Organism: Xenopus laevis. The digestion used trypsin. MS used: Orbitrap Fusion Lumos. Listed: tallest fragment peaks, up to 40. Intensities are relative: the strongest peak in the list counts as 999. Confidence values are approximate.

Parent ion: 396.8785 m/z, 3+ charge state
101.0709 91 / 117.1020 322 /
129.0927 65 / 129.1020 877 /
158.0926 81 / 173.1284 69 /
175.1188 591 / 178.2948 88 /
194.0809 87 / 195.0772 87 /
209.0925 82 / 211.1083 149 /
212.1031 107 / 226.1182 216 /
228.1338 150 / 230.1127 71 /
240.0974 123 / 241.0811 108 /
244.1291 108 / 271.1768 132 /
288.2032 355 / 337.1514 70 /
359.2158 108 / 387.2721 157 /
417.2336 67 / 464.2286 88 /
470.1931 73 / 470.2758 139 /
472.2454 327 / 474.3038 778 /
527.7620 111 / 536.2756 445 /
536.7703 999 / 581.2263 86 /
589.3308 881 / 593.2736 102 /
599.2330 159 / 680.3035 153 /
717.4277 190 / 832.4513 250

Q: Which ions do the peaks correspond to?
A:
175.1188,y1
288.2032,y2
387.2721,y3
474.3038,y4
589.3308,y5
717.4277,y6
359.2158,y6(2+)
832.4513,y7
228.1338,b2
158.0926,y1-NH3
271.1768,y2-NH3
472.2454,y8-H2O(2+)
536.2756,y9-H2O(2+)
536.7703,y9-NH3(2+)
211.1083,b2-NH3
244.1291,internal DK
101.0709,Imm-Q

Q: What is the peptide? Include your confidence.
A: {"VQEDKDSVLR": "99%"}

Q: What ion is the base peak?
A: m/z 536.7703 is identified as y9-NH3(2+), representing the last 9 residues (QEDKDSVLR), charge 2+ after loss of ammonia.

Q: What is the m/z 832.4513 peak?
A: The m/z 832.4513 peak is y7, meaning the last 7 residues (DKDSVLR), charge 1+.

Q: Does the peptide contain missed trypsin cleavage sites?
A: The missed-cleavage count is 1, with no cut after K5.